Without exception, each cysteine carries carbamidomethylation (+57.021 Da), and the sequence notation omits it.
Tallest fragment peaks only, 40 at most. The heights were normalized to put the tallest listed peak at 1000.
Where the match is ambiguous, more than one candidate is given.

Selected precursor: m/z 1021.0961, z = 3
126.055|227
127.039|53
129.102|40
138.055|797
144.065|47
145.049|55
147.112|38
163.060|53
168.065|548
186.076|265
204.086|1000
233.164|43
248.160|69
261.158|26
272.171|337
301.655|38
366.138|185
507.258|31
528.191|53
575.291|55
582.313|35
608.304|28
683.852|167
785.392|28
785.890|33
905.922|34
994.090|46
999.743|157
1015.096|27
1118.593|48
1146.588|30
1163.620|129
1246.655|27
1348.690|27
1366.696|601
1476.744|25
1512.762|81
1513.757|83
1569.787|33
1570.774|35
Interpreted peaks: y1-H2O = 129.102; y1 = 147.112; y2 = 248.160; y4 = 507.258; y5 = 608.304; y17 2+ = 905.922; precursor-H2O 3+ = 1015.096; y11 = 1118.593
Putative IDs:
1. GMM[+15.9949]CQDHSCKPGQVCEPSGGVLTCVTK + a sodium ion in place of a proton (+21.982 Da) (site open) (20%)
2. GM[+15.9949]MCQDHSCKPGQVCEPSGGVLTCVTK with a sodium ion in place of a proton (+21.982 Da) (unlocalised) (15%)
Positional isomers that this scan does not fully resolve.
Observed mass: 3060.266 Da

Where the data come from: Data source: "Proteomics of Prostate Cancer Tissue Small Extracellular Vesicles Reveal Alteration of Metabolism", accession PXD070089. Taxonomy: Mus musculus. Recorded for this sample: material: prostate tissue small extracellular vesicles; extract: ultracentrifugation with iodixanol density cushion. Proteins were subjected to digestion with trypsin. Measured on Q Exactive HF (HCD).